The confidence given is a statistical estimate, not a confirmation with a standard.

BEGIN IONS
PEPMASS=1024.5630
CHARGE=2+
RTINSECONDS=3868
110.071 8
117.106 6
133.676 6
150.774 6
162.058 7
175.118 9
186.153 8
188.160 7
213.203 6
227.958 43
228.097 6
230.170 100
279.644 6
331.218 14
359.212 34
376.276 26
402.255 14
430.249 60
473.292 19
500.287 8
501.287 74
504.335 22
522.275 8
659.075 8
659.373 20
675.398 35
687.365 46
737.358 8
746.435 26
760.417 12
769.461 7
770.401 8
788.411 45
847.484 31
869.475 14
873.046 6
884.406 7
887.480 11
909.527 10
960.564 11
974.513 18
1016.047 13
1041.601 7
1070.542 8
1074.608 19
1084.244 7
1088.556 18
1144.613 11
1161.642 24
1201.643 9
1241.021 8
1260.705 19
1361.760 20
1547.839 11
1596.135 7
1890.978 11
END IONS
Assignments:
m/z 376.276: y(1)
m/z 504.335: y(2)
m/z 675.398: y(4)
m/z 746.435: y(5)
m/z 847.484: y(6)
m/z 960.564: y(7)
m/z 1074.608: y(8)
m/z 1161.642: y(9)
m/z 1260.705: y(10)
m/z 1361.760: y(11)
m/z 1547.839: y(12)
m/z 359.212: b(1)
m/z 430.249: b(2)
m/z 501.287: b(3)
m/z 687.365: b(4)
m/z 788.411: b(5)
m/z 887.480: b(6)
m/z 974.513: b(7)
m/z 1088.556: b(8)
m/z 1201.643: b(9)
m/z 1144.613: y(9)-NH3
m/z 770.401: b(5)-H2O
m/z 869.475: b(6)-H2O
m/z 1070.542: b(8)-H2O
m/z 331.218: a(1)
m/z 402.255: a(2)
m/z 473.292: a(3)
m/z 659.373: a(4)
m/z 760.417: a(5)
m/z 1016.047: p-NH3++
m/z 230.170: cleaved tag
Peptide: [TMT6plex]-EAAWTVSNITAGNQK[TMT6plex]
Confidence: very high
Modified residues: a TMT 6/10/11-plex tag on the N-terminus and a TMT 6/10/11-plex tag on K15
Chemical formula: C84[13C]8H148N22[15N]2O28
Calculated mass: 2047.1104 Da
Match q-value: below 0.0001
Protein match: Importin subunit alpha (Pen, P52295)
Protein positions: 343-357
Taxon: Drosophila melanogaster
Observed mass: 2047.111 Da
Residues the ladder does not order: G12-N13

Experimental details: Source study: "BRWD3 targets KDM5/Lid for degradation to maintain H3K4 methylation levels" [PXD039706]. Source organism: Drosophila melanogaster. Digestion was done with trypsin. Mass spectrometer Orbitrap Fusion, fragmentation HCD.